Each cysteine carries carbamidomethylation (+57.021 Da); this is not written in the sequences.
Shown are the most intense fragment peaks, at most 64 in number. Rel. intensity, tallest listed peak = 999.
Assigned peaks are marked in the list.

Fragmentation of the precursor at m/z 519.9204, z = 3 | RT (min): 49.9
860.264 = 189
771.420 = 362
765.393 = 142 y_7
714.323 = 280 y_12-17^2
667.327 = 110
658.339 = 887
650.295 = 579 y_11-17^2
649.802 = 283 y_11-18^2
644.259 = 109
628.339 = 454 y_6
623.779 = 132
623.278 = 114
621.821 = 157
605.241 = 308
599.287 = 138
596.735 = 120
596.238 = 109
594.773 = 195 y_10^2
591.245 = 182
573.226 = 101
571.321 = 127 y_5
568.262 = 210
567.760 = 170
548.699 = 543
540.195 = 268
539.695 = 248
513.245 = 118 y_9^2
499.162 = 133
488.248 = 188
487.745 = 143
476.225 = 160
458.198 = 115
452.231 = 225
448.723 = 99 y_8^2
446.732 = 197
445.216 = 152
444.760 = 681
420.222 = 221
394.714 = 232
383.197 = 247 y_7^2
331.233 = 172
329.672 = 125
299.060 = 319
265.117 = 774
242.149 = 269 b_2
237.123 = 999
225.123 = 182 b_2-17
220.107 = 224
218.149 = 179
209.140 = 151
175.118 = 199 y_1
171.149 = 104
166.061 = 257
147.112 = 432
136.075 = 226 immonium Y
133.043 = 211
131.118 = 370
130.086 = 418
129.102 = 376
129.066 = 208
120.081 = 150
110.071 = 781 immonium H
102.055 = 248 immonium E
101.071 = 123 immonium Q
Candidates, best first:
1) LQQYEMHGPEGLR [99%]
Theoretical neutral mass: 1556.7406 Da; Precursor mass error: -0.8 ppm; Matched intensity: 27%; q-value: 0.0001; From protein: Alpha-2-macroglobulin (A2M, P01023); Protein positions: 692-704; Protein's organism: Homo sapiens; Precursor neutral mass: 1556.739 Da; Cleavage: one end was not made by the enzyme; Order not shown by the fragments: L1-Q2, P9-L12

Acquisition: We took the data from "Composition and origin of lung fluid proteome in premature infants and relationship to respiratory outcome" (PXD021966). Material from Homo sapiens was analysed. Conditions of this sample: material: blood plasma; clinical group: intubated premature infant with lung injury. Digest: trypsin. Which instrument and fragmentation? Q Exactive and HCD.